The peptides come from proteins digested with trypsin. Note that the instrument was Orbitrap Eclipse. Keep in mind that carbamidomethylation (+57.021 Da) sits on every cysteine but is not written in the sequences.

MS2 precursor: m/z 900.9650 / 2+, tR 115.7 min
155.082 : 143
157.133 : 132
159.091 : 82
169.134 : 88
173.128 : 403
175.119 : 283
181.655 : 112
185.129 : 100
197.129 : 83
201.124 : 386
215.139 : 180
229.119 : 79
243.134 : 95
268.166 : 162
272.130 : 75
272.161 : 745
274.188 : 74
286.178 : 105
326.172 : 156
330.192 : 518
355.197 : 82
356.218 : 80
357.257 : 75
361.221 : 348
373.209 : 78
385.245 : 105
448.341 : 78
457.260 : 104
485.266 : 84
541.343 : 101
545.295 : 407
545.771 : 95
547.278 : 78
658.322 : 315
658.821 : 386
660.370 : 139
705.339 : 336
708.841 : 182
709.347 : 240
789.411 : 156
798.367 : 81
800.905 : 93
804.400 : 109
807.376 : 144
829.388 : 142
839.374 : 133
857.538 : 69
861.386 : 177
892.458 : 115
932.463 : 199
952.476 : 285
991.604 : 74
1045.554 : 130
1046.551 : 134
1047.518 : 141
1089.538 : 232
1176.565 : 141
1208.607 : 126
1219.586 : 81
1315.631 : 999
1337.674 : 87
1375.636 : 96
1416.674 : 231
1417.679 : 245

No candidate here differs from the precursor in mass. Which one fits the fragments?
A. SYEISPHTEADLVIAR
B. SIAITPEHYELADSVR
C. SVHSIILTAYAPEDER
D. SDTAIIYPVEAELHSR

The peptide is SIAITPEHYELADSVR (B). A count of matched b and y ions gives 1 for A, 15 for B, 1 for C and 2 for D.

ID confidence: 99%
What each peak is:
157.13,internal IA-CO
173.13,a2
175.12,y1
185.13,internal IA
197.13,internal IT-H2O
201.12,b2
215.14,internal IT
243.13,internal EL
268.17,internal AIT-H2O
272.16,b3
274.19,y2
286.18,internal AIT
361.22,y3
385.25,b4
658.32,y11^2+
658.82,y11^2+ M+1
660.37,y6
708.84,y12^2+
709.35,y12^2+ M+1
789.41,y7
800.91,y14^2+
892.46,parent-NH3^2+
952.48,y8
1089.54,y9
1315.63,y11
1416.67,y12
1417.68,y12 M+1